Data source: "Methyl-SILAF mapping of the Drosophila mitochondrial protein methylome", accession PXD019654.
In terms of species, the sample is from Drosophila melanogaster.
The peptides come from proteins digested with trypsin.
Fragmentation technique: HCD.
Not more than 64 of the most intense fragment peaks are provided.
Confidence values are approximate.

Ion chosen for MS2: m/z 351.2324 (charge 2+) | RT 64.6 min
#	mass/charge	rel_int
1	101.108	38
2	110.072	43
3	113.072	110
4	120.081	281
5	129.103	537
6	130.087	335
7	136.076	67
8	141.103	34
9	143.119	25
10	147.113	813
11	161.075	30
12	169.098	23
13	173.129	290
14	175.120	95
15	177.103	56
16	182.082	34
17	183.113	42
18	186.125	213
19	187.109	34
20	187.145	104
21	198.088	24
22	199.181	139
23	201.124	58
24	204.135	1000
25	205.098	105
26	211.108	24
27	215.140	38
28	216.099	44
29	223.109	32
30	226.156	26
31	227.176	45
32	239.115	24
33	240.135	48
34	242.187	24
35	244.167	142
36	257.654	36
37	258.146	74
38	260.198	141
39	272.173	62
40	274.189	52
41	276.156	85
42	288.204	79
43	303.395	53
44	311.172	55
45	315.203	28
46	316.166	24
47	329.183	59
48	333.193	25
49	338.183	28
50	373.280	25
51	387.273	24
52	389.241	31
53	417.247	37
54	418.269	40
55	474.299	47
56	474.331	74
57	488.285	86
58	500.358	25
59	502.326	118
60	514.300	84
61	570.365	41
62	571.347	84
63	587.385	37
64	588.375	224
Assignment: LGSAILK (98%)
PTMs: none
Theoretical neutral mass: 700.4483 Da
Backbone bonds with an ion: 5 of 6
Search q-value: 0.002
Taxon: Drosophila melanogaster
Residues the ladder does not order: G2-S3
Fragment annotation: 147.113 -> y1+ | 260.198 -> y2+ | 373.280 -> y3+ | 588.375 -> y6+ | 258.146 -> b3+ | 329.183 -> b4+ | 129.103 -> y1-H2O+ | 130.087 -> y1-NH3+ | 242.187 -> y2-H2O+ | 570.365 -> y6-H2O+ | 571.347 -> y6-NH3+ | 240.135 -> b3-H2O+ | 311.172 -> b4-H2O+ | 143.119 -> a2+ | 198.088 -> internal GSA-H2O | 216.099 -> internal GSA | 101.108 -> Imm-K